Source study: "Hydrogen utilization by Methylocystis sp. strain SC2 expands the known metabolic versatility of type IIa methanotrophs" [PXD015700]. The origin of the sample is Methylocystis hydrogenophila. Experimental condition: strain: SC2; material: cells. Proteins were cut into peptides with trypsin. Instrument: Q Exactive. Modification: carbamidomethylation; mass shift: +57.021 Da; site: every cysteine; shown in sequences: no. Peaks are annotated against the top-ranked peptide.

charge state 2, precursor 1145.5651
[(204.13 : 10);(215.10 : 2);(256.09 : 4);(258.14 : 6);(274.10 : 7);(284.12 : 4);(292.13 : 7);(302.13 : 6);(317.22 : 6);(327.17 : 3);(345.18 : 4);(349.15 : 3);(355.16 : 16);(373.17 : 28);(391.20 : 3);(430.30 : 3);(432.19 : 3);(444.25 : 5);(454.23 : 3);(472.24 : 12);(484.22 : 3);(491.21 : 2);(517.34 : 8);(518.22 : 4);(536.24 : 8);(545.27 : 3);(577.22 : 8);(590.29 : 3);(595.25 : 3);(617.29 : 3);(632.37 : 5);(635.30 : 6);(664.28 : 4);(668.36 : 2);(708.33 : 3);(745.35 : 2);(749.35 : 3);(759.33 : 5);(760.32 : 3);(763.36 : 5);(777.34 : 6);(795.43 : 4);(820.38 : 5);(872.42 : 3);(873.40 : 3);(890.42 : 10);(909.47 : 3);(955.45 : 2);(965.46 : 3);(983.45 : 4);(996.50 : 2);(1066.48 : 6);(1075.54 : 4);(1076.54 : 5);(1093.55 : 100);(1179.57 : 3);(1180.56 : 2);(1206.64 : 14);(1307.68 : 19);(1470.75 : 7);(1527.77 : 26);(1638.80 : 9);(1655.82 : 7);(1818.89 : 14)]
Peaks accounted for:
mz,ion
204.13,y2
317.22,y3
430.30,y4
517.34,y5
632.37,y6
795.43,y7
909.47,y8
996.50,y9
1093.55,y10
1206.64,y11
1307.68,y12
1470.75,y13
1527.77,y14
1655.82,y15
1818.89,y16
215.10,b2
302.13,b3
373.17,b4
472.24,b5
635.30,b6
763.36,b7
820.38,b8
983.45,b9
1075.54,y10-H2O
1076.54,y10-NH3
1638.80,y15-NH3
284.12,b3-H2O
355.16,b4-H2O
454.23,b5-H2O
617.29,b6-H2O
745.35,b7-H2O
1066.48,b10-H2O
1179.57,b11-H2O
1180.56,b11-NH3
345.18,a4
444.25,a5
955.45,a9
256.09,internal DSA-H2O
258.14,internal SAV
274.10,internal DSA
292.13,internal YQ
349.15,internal YQG
391.20,internal VYQ
577.22,internal PSNYD
Putative IDs:
  VDSAVYQGYTIPSNYDSLIGK (99%)
Modifications: none
Chemical formula: C103H156N24O35
Precursor error: -0.4 ppm
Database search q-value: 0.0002
Protein: Biotin carboxylase (accC, A0ABX6EGJ5)
Measured neutral mass: 2289.116 Da
Residues the ladder does not order: V1-D2, G20-K21